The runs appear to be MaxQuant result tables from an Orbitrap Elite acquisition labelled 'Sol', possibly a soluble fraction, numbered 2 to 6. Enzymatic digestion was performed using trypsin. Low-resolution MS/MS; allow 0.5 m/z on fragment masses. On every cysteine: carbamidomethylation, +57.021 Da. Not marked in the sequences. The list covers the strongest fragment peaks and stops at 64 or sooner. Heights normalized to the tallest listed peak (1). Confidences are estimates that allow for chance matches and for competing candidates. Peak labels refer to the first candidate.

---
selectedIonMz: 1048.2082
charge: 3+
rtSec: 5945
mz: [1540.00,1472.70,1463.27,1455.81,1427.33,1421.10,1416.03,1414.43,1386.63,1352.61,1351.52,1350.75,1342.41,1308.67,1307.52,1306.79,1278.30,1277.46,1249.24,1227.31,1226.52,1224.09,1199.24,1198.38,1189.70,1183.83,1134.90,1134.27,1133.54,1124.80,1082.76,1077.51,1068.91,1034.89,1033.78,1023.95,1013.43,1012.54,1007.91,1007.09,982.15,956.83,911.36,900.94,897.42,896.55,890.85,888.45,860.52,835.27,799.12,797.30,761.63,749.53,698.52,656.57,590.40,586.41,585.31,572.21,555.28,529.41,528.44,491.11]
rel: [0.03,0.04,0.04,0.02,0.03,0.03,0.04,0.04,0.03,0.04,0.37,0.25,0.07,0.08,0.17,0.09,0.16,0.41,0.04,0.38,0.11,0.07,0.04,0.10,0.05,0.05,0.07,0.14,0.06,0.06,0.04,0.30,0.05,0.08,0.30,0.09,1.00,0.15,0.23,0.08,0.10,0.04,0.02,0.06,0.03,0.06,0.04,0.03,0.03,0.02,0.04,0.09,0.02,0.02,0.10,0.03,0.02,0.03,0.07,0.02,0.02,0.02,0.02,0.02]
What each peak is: 528.44 y4, 585.31 y5 +G, 698.52 y6 +L, 797.30 y7 +V, 896.55 y8 +V, 1082.76 y9 +W, 1183.83 y10 +T, 1033.78 y19(2+), 1133.54 y21(2+) +IS, 1198.38 y22(2+) +E, 1226.52 y23(2+) +G, 1277.46 y24(2+) +T, 1350.75 y25(2+) +F, 590.40 b6, 1077.51 b11, 572.21 b6-H2O, 586.41 y5+i, 897.42 y8+i
Assignment: VTNGAFTGEISPGMIKDLGATWVVLGHSER
Estimated probability: 99%
Close rivals: none
Formula: C139H220N38O43S
Monoisotopic mass: 3141.5917 Da
Error: +3.5 ppm
Intensity explained: 33%
Bonds covered: 13 of 29
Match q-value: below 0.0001
Stretches of unproven order: V1-A5, I10-S11, P12-A20, H27-R30